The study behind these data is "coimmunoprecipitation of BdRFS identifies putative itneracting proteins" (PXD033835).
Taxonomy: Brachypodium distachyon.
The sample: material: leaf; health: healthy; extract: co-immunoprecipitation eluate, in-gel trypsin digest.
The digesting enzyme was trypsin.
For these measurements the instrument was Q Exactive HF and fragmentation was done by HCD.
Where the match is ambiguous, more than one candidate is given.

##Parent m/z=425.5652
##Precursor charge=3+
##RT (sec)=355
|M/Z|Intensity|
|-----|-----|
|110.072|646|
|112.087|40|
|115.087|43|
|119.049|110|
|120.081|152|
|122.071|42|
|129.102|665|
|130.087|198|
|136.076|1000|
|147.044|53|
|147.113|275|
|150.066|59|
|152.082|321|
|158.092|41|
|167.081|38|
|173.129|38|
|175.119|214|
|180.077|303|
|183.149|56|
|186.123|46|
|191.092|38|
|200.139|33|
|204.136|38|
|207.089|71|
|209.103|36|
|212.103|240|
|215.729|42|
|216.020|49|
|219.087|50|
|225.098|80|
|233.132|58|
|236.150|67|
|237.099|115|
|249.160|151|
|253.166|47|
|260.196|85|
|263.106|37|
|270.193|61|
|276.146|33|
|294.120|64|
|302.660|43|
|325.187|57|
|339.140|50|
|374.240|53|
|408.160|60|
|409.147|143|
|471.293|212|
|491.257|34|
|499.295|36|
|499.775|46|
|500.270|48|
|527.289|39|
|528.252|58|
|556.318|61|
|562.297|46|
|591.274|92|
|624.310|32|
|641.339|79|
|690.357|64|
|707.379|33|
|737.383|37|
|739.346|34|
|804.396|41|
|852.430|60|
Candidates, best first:
1. YLREQNPNIK [very strong, 99%]
Mods: none | Elemental formula: C56H91N17O17 | Calculated monoisotopic mass: 1273.6779 Da | Precursor error: -3.2 ppm | Intensity explained: 44% | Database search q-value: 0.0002 | Source protein: Cysteine synthase (LOC100834135, A0A0Q3HC79) | Location: 314-323 | Protein's organism: Brachypodium distachyon | Residues whose order the peaks leave open: R3-E4
Ion assignments: immonium R-NH3 = 112.09; y_1-H2O = 129.10; y_1-NH3 = 130.09; immonium Y = 136.08; y_1 = 147.11; y_4²⁺ = 236.15; a_2 = 249.16; y_2 = 260.20; PNI internal = 325.19; y_3 = 374.24; y_4 = 471.29; y_8-NH3²⁺ = 491.26; y_8²⁺ = 499.78; REQN internal = 528.25; y_9²⁺ = 556.32; b_4 = 562.30; b_5 = 690.36; b_6 = 804.40